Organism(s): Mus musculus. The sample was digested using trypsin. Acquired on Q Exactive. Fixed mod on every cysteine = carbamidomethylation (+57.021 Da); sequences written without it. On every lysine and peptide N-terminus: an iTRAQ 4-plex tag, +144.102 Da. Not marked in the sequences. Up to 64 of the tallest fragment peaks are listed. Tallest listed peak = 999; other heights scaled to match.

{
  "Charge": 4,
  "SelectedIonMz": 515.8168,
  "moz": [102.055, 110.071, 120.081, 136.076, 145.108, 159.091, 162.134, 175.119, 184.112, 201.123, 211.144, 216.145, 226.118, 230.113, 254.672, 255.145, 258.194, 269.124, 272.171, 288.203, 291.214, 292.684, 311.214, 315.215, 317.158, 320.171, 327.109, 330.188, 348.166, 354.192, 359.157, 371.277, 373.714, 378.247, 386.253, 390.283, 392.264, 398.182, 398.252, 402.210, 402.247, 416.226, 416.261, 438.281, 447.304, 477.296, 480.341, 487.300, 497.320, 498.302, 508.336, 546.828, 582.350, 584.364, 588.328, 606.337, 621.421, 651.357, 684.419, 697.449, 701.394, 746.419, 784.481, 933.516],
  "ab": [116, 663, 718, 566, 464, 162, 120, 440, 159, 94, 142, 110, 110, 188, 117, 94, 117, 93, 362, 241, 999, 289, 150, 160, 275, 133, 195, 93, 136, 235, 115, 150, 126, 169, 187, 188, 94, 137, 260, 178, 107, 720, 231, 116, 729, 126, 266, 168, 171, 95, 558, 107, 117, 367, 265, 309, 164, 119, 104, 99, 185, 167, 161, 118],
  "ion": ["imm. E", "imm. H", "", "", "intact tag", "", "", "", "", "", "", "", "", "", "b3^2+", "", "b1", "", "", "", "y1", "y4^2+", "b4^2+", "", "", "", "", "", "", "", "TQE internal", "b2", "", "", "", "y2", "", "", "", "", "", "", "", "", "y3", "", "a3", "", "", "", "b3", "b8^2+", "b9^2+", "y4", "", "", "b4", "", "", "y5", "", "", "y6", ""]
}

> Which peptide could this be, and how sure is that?
ILHLLTQEALSIHGVK, very high

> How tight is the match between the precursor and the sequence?
The error is -0.8 ppm relative to the theoretical m/z of 515.8172.